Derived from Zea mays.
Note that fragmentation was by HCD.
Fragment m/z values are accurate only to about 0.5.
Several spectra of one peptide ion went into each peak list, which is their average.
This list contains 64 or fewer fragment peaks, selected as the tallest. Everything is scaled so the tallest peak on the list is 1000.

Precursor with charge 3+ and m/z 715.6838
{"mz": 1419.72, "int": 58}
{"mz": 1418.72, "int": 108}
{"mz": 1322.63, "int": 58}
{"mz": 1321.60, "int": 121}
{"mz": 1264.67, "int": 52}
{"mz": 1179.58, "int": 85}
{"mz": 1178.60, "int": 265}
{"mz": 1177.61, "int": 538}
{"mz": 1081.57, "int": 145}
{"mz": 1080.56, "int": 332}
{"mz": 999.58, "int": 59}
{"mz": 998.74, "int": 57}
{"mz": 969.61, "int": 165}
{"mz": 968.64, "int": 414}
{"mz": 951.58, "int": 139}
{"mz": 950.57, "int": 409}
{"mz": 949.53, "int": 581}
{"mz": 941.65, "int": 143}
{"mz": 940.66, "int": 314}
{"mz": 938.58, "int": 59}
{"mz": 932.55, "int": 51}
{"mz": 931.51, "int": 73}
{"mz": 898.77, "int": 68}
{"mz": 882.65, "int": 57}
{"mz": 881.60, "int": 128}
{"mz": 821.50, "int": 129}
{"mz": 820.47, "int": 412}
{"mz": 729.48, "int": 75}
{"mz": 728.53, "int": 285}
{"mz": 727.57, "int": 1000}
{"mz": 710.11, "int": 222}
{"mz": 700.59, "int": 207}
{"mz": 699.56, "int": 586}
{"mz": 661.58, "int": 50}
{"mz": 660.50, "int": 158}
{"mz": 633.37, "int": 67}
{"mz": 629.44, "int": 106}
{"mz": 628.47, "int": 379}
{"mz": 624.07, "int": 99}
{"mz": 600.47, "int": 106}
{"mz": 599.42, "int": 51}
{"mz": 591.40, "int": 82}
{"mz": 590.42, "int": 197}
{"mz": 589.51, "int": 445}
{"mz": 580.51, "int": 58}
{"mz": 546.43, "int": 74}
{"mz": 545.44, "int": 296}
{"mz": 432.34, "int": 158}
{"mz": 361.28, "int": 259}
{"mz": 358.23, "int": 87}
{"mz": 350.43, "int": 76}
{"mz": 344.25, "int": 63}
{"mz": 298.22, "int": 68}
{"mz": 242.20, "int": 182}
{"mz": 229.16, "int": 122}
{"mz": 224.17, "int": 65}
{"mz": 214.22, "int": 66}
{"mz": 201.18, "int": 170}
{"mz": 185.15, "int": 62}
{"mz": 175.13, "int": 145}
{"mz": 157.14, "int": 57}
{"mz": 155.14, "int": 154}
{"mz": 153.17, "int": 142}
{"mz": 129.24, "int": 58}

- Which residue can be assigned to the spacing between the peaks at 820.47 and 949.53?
  With a residue mass of 129.04, glutamate (E) matches the gap of 129.06.

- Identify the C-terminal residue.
  Residue: arginine (R).

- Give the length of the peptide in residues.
  Its length is 19 residues.

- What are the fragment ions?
  175.13: y1 +R | 432.34: y3 +AW | 545.44: y4 +L | 660.50: y5 +D | 820.47: y6 +C(cam) | 949.53: y7 +E | 1080.56: y8 +M | 1177.61: y9 +P | 589.51: y9++ | 1264.67: y10 +S | 1321.60: y11 +G | 1418.72: y12 +P | 999.58: y18++ | 628.47: b6 | 727.57: b7 +V | 881.60: b9 +PG | 968.64: b10 +S | 157.14: y1-H2O | 931.51: y7-H2O | 580.51: y9-H2O++ | 624.07: y10-H2O++ | 600.47: a6 | 699.56: a7 | 361.28: y2 or b3 | 546.43: y4 isotope | 629.44: b6 isotope | 728.53: b7 isotope | 821.50: y6 isotope | 882.65: b9 isotope | 950.57: y7 isotope | 969.61: b10 isotope | 1081.57: y8 isotope | 1178.60: y9 isotope | 1322.63: y11 isotope | 1419.72: y12 isotope

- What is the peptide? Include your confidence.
  FGRPVAVPGSPMEC(cam)DLAWR
How sure: very strong, 99%
Not ruled out: none close

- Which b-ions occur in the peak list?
  b6, b7, b9 and b10.

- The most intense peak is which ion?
  That's b7 at m/z 727.57, in other words the first 7 residues (FGRPVAV), charge 1+.